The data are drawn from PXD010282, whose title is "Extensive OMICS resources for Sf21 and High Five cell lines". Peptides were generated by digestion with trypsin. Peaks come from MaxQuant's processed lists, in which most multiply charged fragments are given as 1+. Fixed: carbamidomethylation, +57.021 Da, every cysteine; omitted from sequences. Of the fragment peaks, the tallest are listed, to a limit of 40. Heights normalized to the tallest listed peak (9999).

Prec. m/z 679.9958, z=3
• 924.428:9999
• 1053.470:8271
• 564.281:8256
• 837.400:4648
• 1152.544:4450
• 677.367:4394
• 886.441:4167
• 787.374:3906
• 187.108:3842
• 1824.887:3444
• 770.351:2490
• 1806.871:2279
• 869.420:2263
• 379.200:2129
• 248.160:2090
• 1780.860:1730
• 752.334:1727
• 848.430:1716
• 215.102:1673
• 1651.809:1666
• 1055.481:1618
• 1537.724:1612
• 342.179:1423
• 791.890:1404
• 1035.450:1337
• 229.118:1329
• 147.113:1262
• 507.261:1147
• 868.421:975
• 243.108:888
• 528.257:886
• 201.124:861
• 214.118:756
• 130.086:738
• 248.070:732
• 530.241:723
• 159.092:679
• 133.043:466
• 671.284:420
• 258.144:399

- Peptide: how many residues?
  Residue count: 18.

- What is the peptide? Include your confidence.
  VNQWTSAVVESCLGQMTK
Assignment confidence: confident, 99%

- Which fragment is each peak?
  924.428 (y8+), 1053.470 (y9+), 564.281 (y5+), 837.400 (y7+), 1152.544 (y10+), 677.367 (y6+), 886.441 (b8+), 787.374 (b7+), 770.351 (b7-NH3+), 1806.871 (y16-H2O+), 869.420 (b8-NH3+), 379.200 (y3+), 248.160 (y2+), 342.179 (b3+), 1035.450 (y9-H2O+), 229.118 (internal VE), 147.113 (y1+), 507.261 (y4+), 868.421 (b8-H2O+), 243.108 (internal NQ), 528.257 (b4+), 201.124 (internal VE-CO), 214.118 (b2+), 130.086 (y1-NH3+), 248.070 (internal SC), 159.092 (imm W), 133.043 (imm C(cam)), 258.144 (internal SAV)

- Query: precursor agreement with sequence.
  Calc. m/z 679.9959, error -0.2 ppm.

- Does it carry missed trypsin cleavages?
  No missed sites.

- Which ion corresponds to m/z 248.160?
  It is y2+ at m/z 248.160: the last 2 residues (TK), charge 1+.